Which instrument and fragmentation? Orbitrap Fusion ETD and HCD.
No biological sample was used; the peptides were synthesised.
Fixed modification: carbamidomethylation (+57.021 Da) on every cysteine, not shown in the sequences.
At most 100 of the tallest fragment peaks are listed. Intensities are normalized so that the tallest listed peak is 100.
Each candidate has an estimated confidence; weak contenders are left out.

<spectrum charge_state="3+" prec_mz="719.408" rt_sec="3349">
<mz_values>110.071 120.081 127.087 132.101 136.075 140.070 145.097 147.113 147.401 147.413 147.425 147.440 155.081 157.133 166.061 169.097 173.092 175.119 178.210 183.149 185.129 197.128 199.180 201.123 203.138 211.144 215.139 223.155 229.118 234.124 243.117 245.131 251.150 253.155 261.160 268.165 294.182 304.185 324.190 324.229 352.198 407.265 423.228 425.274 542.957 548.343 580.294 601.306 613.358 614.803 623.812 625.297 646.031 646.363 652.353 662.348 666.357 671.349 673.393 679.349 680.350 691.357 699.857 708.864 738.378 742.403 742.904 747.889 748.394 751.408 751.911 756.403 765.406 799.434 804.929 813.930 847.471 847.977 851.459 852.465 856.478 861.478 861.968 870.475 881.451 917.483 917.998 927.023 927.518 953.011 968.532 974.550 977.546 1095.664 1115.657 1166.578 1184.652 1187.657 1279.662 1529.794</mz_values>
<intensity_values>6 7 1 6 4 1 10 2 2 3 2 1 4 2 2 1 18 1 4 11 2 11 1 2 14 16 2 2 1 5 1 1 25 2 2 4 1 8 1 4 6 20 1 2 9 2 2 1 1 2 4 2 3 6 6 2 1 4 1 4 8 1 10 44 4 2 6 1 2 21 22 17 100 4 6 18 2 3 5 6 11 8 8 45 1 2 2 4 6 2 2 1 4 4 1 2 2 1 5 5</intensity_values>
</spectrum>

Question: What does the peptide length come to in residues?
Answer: 21 residues in total.

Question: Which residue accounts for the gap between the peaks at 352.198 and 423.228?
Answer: The residue matching the gap of 71.030 is alanine (A), residue mass 71.037.

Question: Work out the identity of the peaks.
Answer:
mz,ion
110.071,H immonium
132.101,y1
145.097,int TA-CO
155.081,int TA-H2O
173.092,int TA
183.149,int LP-CO
185.129,y2-H2O
197.128,int IT-H2O
201.123,int SL
203.138,y2
211.144,int LP
215.139,int IT
223.155,a2
229.118,int DL
251.150,b2
268.165,int GLP
304.185,y3
324.229,int LPL
352.198,b3
423.228,b4
425.274,int PLIT
580.294,b11++
614.803,b12-H2O++
623.812,b12++
625.297,b6
671.349,b13-H2O++
680.350,b13++
699.857,b14-H2O++
708.864,b14++
738.378,b7
756.403,b15-H2O++
765.406,b15++
804.929,b16-H2O++
813.930,b16++
851.459,b8
852.465,b8 isotope
861.478,b17-H2O++
861.968,b17-NH3++
870.475,b17++
917.998,b18-H2O++
927.023,b18++
927.518,b18++ isotope
968.532,b19-H2O++
977.546,b19++
1529.794,b15

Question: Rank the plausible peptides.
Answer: LHTASDLLGNHSLGLPLITAL
Est. probability: 99%

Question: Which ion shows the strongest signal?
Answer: m/z 765.406 corresponds to b15++, i.e. the first 15 residues (LHTASDLLGNHSLGL), charge 2+.

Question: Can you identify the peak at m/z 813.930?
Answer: m/z 813.930 = b16++; the first 16 residues (LHTASDLLGNHSLGLP), charge 2+.